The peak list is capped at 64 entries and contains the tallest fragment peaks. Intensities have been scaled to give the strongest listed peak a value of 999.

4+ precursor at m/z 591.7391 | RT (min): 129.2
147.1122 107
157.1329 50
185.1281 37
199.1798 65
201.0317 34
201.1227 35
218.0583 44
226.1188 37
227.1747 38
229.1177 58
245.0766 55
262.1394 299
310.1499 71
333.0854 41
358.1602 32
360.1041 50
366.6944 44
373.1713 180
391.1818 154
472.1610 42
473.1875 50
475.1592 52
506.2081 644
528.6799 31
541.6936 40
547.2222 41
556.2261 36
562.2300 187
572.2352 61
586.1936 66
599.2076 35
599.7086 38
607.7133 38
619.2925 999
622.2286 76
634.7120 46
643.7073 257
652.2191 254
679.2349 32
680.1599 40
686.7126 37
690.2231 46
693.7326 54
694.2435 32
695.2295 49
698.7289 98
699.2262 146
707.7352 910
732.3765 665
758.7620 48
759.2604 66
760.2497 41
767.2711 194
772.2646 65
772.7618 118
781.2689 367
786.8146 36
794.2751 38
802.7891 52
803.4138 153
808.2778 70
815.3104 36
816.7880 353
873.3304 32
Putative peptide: GC[Carbamidomethyl]DAAFIGPNDDQFAILDEDK plus an iron(III) ion in place of three protons (+52.911 Da), site not determined
Est. probability: 90%
Competing matches: -
Ion assignments: 619.2925 -> y5+; 732.3765 -> y6+; 506.2081 -> y4+; 262.1394 -> y2+; 373.1713 -> y3-H2O+; 391.1818 -> y3+; 803.4138 -> y7+; 147.1122 -> y1+; 622.2286 -> b6+; 310.1499 -> y5++; 199.1798 -> int. IL-CO; 229.1177 -> int. LD; 245.0766 -> int. DE; 475.1592 -> b5+; 473.1875 -> int. LDED; 157.1329 -> int. AI-CO; 360.1041 -> int. DED; 366.6944 -> y6++; 218.0583 -> b2+; 333.0854 -> b3+; 227.1747 -> int. IL; 185.1281 -> int. AI; 815.3104 -> y14++; 201.1227 -> int. LD-CO; 358.1602 -> int. LDE

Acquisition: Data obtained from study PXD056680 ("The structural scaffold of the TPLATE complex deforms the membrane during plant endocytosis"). The sample is from Arabidopsis thaliana. Peptides were produced with trypsin as the protease.